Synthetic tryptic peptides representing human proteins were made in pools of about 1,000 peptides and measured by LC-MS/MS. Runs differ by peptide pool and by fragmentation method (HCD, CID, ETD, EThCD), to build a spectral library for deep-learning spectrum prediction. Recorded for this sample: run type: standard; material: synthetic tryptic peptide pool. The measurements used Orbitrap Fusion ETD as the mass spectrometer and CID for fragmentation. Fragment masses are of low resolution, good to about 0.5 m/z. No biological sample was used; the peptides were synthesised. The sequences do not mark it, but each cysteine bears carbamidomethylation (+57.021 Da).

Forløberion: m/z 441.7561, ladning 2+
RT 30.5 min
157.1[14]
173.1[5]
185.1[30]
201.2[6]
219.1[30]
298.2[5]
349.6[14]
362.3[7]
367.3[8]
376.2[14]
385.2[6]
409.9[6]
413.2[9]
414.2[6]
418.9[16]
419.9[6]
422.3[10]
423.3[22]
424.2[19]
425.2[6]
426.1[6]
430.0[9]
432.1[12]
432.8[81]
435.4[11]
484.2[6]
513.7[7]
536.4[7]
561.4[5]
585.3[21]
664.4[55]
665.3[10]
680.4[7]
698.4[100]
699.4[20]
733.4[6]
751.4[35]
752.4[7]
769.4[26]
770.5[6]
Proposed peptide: IALTHGASL (confidence 99%)
Mass error: +0.7 ppm; Share of listed intensity explained: 73%; Cleavages seen: 7 of 8; Measured neutral mass: 881.498 Da; Order taken from the database: G6-A7
Explained peaks:
a2+: 157.1
b2+: 185.1
y2-H2O+: 201.2
y2+: 219.1
b3+: 298.2
b8++ or y8-H2O++: 376.2
y8++: 385.2
prec-H2O++: 432.8
y5+: 484.2
b5+: 536.4
y6+: 585.3
b7+: 664.4
b7+ iso1: 665.3
y7-H2O+: 680.4
y7+: 698.4
y7+ iso1: 699.4
b8-H2O+: 733.4
b8+: 751.4
b8+ iso1: 752.4
y8+: 769.4
y8+ iso1: 770.5